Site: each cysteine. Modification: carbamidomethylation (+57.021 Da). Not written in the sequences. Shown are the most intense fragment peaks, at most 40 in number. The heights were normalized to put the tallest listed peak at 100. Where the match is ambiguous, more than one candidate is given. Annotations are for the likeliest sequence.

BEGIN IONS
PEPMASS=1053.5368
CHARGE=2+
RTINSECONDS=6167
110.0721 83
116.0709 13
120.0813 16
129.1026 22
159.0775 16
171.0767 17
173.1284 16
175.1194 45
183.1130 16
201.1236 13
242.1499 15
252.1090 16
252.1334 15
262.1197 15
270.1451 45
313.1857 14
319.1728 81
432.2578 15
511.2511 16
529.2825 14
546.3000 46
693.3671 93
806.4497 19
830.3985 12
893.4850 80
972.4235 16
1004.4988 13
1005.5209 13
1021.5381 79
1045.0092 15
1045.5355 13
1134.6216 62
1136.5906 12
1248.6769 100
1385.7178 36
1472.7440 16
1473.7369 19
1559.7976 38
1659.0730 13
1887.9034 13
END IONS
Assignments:
175.1194: y1 +R
319.1728: y3 +GS
432.2578: y4 +I
546.3000: y5 +N
693.3671: y6 +F
806.4497: y7 +I
893.4850: y8 +S
1021.5381: y9 +Q
1134.6216: y10 +L
1248.6769: y11 +N
1385.7178: y12 +H
1472.7440: y13 +S
1559.7976: y14 +S
201.1236: b2 +LS
183.1130: b2-18
270.1451: b3-18
173.1284: a2
1045.0092: precursor-17^2+
159.0775: int SA
242.1499: int LQ
252.1090: int HN
262.1197: int FN
110.0721: H immonium
120.0813: F immonium
1473.7369: y13 M+1
Top hit: LSSASTSSHNLQSIFNIGSR
How sure: very strong
Alternatives: n/a
Modifications: none
Explained intensity: 82%
Bond coverage: 14 of 19
Measured neutral mass: 2105.059 Da

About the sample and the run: This sample is of Homo sapiens origin. Spectra were acquired by HCD fragmentation.